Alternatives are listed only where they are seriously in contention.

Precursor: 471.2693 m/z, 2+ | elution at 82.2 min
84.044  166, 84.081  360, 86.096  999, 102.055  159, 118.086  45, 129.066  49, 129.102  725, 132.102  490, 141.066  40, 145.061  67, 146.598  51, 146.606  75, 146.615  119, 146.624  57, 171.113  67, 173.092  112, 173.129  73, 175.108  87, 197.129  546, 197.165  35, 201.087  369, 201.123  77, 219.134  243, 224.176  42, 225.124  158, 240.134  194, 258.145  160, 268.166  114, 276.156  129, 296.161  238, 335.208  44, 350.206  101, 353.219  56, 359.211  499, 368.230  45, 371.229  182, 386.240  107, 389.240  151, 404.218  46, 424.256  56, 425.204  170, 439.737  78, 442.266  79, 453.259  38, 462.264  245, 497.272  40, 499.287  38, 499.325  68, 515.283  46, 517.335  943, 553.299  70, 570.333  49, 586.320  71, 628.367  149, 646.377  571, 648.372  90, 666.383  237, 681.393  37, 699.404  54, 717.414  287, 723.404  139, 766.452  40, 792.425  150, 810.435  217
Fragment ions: 132.102 y1 +L; 219.134 y2 +S; 276.156 y3 +G; 389.240 y4 +L; 517.335 y5 +K; 646.377 y6 +E; 717.414 y7 +A; 359.211 y7^2; 225.124 b2 +(-17.03)-QL; 296.161 b3 +A; 425.204 b4 +E; 553.299 b5 +K; 666.383 b6 +L; 723.404 b7 +G; 810.435 b8 +S; 201.123 y2-H2O; 258.145 y3-H2O; 371.229 y4-H2O; 499.325 y5-H2O; 628.367 y6-H2O; 699.404 y7-H2O; 350.206 y7-H2O^2; 648.372 b6-H2O; 792.425 b8-H2O; 84.044 a1; 197.129 a2; 268.166 a3; 462.264 precursor-H2O^2; 145.061 GS internal; 171.113 LG internal; 173.092 AE-CO internal; 201.087 AE internal; 386.240 KLGS internal; 442.266 LAEK internal; 84.081 imm(K-NH3); 86.096 imm(L/I); 102.055 imm(E)
Peptide matches:
  (-17.03)-QLAEKLGSL: 99%
Cleavages seen: 7 of 8 | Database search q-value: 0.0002

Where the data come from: Derived from Homo sapiens. No protease step here; the peptides were measured undigested. Instrument: Orbitrap Fusion; fragmentation: HCD.